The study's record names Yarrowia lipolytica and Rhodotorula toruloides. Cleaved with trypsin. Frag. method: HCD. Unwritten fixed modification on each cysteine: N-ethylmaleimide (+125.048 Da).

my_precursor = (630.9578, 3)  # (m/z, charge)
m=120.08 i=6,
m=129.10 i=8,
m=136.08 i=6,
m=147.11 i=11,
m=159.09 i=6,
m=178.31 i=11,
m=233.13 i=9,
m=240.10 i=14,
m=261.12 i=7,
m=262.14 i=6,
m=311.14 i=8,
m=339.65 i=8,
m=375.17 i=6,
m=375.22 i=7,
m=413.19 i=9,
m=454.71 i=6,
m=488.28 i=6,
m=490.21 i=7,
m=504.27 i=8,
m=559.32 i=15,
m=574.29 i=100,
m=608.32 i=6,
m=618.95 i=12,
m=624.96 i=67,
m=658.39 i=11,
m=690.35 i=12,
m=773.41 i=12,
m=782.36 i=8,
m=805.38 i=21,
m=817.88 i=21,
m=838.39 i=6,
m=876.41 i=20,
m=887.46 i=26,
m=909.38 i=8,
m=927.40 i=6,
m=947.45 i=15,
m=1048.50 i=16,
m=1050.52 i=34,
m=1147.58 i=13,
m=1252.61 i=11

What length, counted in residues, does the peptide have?
Residues: 17.

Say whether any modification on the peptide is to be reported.
No, none.

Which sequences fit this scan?
QQASSHGFTAADWELDK (0.99)

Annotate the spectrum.
120.08: immonium F, 129.10: y1-H2O, 147.11: y1, 159.09: immonium W, 240.10: b2-NH3, 262.14: y2, 311.14: b3-NH3, 339.65: b7-H2O^2, 375.22: y3, 413.19: b8-H2O^2, 504.27: y4, 624.96: prec-H2O^3, 690.35: y5, 782.36: y14^2, 805.38: y6, 817.88: y15^2, 876.41: y7, 927.40: b9-NH3, 947.45: y8, 1048.50: y9
Probably co-isolated: IPYNDVAALER (2+, m/z 630.83): 488.28: y4, 559.32: y5, 658.39: y6, 773.41: y7, 887.46: y8, 1050.52: y9, 1147.58: y10